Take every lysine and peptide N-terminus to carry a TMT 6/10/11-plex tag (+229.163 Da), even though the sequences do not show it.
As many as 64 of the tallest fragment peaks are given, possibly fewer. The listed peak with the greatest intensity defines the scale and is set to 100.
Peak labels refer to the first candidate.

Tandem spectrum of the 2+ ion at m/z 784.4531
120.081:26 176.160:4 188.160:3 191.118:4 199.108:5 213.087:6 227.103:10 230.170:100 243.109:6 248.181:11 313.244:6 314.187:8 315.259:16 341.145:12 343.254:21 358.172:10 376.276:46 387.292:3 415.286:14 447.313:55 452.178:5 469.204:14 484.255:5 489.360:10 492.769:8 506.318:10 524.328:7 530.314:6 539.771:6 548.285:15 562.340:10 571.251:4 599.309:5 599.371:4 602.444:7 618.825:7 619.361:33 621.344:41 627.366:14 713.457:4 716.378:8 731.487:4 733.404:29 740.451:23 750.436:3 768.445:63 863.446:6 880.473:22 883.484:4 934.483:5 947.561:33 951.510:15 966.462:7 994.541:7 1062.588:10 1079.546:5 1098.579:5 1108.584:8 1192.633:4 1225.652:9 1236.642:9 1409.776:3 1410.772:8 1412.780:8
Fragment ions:
230.170	intact tag
315.259	a1
343.254	b1
376.276	y1
489.360	y2
506.318	b2
602.444	y3
621.344	b3
731.487	y4
947.561	y6
966.462	b6
1062.588	y7
1079.546	b7
1192.633	b8
1225.652	y8
Proposed peptide: IYDSEELLK
Confidence: 99%
Mods: only the fixed ones | Elemental formula: C66[13C]8H120N12[15N]2O22 | Calculated mass: 1566.8911 Da | Precursor mass error: +0.4 ppm | Intensity explained: 37% | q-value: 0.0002 | Protein: Asparagine--tRNA ligase, cytoplasmic (AsnRS, Q9V434) | Protein positions: 489-497 | Protein's organism: Drosophila melanogaster

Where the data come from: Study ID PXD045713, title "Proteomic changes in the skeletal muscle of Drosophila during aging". The biological material was derived from Drosophila melanogaster. Recorded for this sample: run type: fraction series; strain: w1118; material: thorax (skeletal muscle), male; mixed conditions: age 1 week and 8 weeks; fraction: 12. Protease for the digest: trypsin. Mass spectrometer: Orbitrap Fusion. Fragmentation method: HCD.